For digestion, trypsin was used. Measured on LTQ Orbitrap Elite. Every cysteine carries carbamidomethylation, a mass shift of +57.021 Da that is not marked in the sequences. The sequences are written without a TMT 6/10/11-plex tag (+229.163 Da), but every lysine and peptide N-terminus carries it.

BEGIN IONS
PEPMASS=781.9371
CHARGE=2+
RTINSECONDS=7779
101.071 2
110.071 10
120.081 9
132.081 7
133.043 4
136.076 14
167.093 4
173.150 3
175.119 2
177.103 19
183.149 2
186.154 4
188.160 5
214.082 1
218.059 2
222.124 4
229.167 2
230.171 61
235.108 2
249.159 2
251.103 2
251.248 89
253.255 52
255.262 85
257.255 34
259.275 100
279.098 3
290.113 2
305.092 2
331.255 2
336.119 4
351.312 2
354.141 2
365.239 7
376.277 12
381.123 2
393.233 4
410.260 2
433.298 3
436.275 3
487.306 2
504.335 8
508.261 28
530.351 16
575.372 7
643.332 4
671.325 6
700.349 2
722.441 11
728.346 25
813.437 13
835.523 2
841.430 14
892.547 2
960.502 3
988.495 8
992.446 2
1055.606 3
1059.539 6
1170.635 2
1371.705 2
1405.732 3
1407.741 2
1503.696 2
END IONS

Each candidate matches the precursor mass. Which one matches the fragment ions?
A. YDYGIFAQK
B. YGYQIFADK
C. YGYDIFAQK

Answer: A

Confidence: 0.99
Peak annotations:
m/z 101.071: imm(Q)
m/z 120.081: imm(F)
m/z 136.076: imm(Y)
m/z 230.171: tag ion
m/z 336.119: internal DYG
m/z 365.239: a1
m/z 376.277: y1
m/z 393.233: b1
m/z 487.306: y2-NH3
m/z 504.335: y2
m/z 508.261: b2
m/z 575.372: y3
m/z 643.332: a3
m/z 671.325: b3
m/z 700.349: a4
m/z 722.441: y4
m/z 728.346: b4
m/z 813.437: a5
m/z 835.523: y5
m/z 841.430: b5
m/z 892.547: y6
m/z 960.502: a6
m/z 988.495: b6
m/z 1055.606: y7
m/z 1059.539: b7
m/z 1170.635: y8